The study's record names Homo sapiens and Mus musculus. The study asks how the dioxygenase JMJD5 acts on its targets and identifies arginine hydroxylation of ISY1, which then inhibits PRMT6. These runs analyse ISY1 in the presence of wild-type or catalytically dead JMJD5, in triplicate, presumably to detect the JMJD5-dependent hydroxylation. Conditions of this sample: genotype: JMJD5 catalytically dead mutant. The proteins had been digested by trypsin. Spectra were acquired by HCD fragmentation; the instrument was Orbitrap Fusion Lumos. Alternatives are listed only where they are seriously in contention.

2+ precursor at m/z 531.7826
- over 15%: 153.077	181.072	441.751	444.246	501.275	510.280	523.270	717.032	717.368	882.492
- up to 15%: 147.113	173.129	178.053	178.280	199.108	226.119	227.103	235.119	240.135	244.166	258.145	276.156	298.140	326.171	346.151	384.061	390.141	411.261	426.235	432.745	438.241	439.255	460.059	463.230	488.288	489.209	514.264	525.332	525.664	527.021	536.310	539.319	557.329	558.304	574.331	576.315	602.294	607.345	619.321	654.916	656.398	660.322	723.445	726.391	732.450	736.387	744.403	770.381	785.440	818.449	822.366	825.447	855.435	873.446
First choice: (+43.01)-HPEVLPAEK (highly likely)
Bonds covered: 7 of 8 | Precursor neutral mass: 1061.551 Da | Residues whose order the peaks leave open: P6-A7
Fragment annotation: 147.113 is y1+ | 276.156 is y2+ | 444.246 is y4+ | 557.329 is y5+ | 656.398 is y6+ | 785.440 is y7+ | 882.492 is y8+ | 441.751 is y8++ | 181.072 is b1+ | 619.321 is b5+ | 258.145 is y2-H2O+ | 426.235 is y4-H2O+ | 539.319 is y5-H2O+ | 432.745 is y8-H2O++ | 153.077 is a1+ | 523.270 is prec-NH3++ | 199.108 is internal PE-CO | 227.103 is internal PE | 298.140 is internal PAE | 326.171 is internal PEV | 439.255 is internal PEVL | 536.310 is internal PEVLP | 607.345 is internal PEVLPA